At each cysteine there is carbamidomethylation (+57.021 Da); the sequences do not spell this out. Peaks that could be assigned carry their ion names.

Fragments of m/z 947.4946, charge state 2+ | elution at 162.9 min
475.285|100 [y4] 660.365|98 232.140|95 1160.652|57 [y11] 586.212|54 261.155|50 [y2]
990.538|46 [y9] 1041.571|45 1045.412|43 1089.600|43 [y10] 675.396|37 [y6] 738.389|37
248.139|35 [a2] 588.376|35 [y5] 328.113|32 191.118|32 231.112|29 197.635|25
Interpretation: QFDETLAVDTVSLTINK [probable, 90%]
Calculated mass: 1892.9731 Da
Precursor mass error: +0.8 ppm
Explained intensity: 45%
Bonds covered: 7 of 16
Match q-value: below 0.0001
Protein match: Spermidine/putrescine import ATP-binding protein PotA (spuF, Q9I6I9)
Position in protein: 31-47
Stretches of unproven order: Q1-L6, D9-V11, T14-I15, N16-K17

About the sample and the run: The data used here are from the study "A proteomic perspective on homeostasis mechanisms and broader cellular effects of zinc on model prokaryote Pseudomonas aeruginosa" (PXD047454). The sample comes from Pseudomonas aeruginosa PAO1. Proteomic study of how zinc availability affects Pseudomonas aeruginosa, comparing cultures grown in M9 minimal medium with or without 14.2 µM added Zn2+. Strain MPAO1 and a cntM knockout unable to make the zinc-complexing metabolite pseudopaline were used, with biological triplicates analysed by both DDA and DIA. Protein cleavage by trypsin. Instrument used: Q Exactive.